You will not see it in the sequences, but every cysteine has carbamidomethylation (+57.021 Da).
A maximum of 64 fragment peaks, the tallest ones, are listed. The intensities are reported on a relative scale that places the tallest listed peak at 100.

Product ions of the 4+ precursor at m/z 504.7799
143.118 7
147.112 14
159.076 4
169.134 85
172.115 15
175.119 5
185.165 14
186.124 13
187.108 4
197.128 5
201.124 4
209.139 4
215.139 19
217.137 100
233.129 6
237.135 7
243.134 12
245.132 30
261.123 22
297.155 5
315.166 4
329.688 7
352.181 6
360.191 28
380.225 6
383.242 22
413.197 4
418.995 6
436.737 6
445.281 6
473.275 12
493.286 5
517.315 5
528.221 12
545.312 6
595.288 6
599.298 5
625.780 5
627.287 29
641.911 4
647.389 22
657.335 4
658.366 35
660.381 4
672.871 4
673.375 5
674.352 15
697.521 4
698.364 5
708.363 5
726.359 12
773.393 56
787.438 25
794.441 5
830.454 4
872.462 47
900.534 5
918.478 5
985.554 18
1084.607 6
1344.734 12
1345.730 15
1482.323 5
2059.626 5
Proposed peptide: IMLEGKPYVIVDFQHVK (confidence 99%)
Modified residues: none; Molecular formula: C95H150N22O24S; Mass error: -0.5 ppm; Intensity explained: 60%; Protein match: Elongation factor P (efp, Q6MKB4); Position in protein: 13-29
Ion assignments:
- 147.112: y(1) +K
- 383.242: y(3) +HV
- 658.366: y(5) +FQ
- 329.688: y(5) 2+
- 773.393: y(6) +D
- 872.462: y(7) +V
- 436.737: y(7) 2+
- 985.554: y(8) +I
- 493.286: y(8) 2+
- 1084.607: y(9) +V
- 1344.734: y(11) +PY
- 672.871: y(11) 2+
- 245.132: b(2) +IM
- 217.137: a(2)
- 186.124: int(GK)
- 209.139: int(HV-CO)
- 215.139: int(LE-CO)
- 233.129: int(PY-CO)
- 237.135: int(HV)
- 243.134: int(LE)
- 261.123: int(PY)
- 297.155: int(EGK-H2O)
- 315.166: int(EGK)
- 360.191: int(PYV)
- 413.197: int(FQH)
- 473.275: int(PYVI)
- 528.221: int(DFQH)
- 673.375: y(11) 2+ M+1
- 1345.730: y(11) M+1

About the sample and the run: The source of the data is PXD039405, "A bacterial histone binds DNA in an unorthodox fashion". Sample conditions: organism: Bdellovibrio bacteriovorus; material: cells; extract: whole cell extract; method: Q Exactive, HCD, 120 min gradient. The protease used was trypsin. The data were collected using HCD fragmentation.